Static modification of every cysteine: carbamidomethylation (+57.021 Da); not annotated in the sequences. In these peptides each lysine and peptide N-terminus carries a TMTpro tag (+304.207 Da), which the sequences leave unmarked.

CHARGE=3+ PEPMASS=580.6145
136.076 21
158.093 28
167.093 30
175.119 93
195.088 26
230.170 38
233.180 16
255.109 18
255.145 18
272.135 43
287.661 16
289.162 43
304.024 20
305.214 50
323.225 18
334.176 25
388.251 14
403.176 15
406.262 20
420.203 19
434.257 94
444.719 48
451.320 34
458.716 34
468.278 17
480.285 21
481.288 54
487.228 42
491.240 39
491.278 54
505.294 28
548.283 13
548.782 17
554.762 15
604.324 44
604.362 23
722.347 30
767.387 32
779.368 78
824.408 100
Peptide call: EACGGHGYLAMNR [confident, 99%]
PTMs: only the fixed ones; Calculated mass: 1738.8204 Da; Mass error: +0.7 ppm; Explained intensity: 67%; From protein: Acyl-coenzyme A oxidase (Acox3, A0A8I6AGJ0); Species: Rattus norvegicus; Neutral mass: 1738.822 Da; Residues whose order the peaks leave open: C3-G4
Peak labels:
m/z 136.076: Y immonium
m/z 158.093: y1-17
m/z 167.093: int. GH-28
m/z 175.119: y1
m/z 195.088: int. GH
m/z 272.135: y2-17
m/z 289.162: y2
m/z 305.214: intact tag
m/z 334.176: int. GYL
m/z 403.176: y3-17
m/z 406.262: a1
m/z 420.203: y3
m/z 434.257: b1
m/z 458.716: b6^2
m/z 487.228: b7^2
m/z 491.240: y4
m/z 505.294: b2
m/z 604.324: y5
m/z 722.347: b4
m/z 767.387: y6
m/z 779.368: b5
m/z 824.408: y7

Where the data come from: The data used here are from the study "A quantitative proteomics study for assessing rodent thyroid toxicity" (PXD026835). Taxonomy: Rattus norvegicus. The sample: strain: Wistar (RjHan:WI), male; material: liver; fraction: 2. Cleavage enzyme: trypsin. Note that the data were acquired on Q Exactive HF with HCD fragmentation.